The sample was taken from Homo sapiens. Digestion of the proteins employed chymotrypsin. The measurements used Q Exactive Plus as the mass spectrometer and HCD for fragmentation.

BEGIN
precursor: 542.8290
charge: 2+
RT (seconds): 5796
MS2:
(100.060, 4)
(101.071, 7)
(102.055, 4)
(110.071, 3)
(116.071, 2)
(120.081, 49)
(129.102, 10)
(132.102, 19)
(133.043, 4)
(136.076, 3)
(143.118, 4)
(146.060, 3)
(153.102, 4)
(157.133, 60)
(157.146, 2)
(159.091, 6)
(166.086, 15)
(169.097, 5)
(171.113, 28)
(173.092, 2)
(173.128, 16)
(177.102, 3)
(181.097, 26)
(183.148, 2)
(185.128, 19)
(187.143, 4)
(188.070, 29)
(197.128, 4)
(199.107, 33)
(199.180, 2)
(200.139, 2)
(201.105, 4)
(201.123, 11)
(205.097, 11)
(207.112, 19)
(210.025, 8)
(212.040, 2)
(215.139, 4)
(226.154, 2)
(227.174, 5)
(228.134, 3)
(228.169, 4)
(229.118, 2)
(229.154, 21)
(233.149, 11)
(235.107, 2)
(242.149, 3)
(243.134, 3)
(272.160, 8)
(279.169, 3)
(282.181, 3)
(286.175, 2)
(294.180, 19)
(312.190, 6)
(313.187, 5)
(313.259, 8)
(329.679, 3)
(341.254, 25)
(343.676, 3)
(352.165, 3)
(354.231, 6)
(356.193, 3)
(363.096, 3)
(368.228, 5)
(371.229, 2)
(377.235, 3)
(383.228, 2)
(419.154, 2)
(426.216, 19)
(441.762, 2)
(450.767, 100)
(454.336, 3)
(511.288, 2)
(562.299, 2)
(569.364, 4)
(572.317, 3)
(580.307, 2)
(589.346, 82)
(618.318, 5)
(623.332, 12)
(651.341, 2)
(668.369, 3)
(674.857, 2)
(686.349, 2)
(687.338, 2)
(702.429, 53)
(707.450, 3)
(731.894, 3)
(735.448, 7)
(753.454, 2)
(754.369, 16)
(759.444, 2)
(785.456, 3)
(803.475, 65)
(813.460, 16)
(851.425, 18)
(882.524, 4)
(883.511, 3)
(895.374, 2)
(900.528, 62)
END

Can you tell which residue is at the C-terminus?
Phenylalanine, F.

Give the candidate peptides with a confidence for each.
- ALPTLPRGLF | 0.99

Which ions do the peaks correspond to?
y1+ 166.086, y2+ 279.169, y5+ 589.346, y6+ 702.429, y7+ 803.475, y8+ 900.528, y8++ 450.767, b2+ 185.128, b3+ 282.181, b4+ 383.228, y5-NH3+ 572.317, y8-H2O+ 882.524, y8-H2O++ 441.762, a2+ 157.133, GL-CO internal 143.118, GL internal 171.113, PT-H2O internal 181.097, TL-CO internal 187.143, TL-H2O internal 197.128, PT internal 199.107, TL internal 215.139, LPT-H2O internal 294.180, LPT internal 312.190, immonium F 120.081

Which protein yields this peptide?
Rho guanine nucleotide exchange factor 2 (ARHGEF2, Q92974), residues 632 to 641.

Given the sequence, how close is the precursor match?
Theory gives m/z 542.8293; the error is then -0.6 ppm.

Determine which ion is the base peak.
Identity of m/z 450.767: y8++ - the last 8 residues (PTLPRGLF), charge 2+.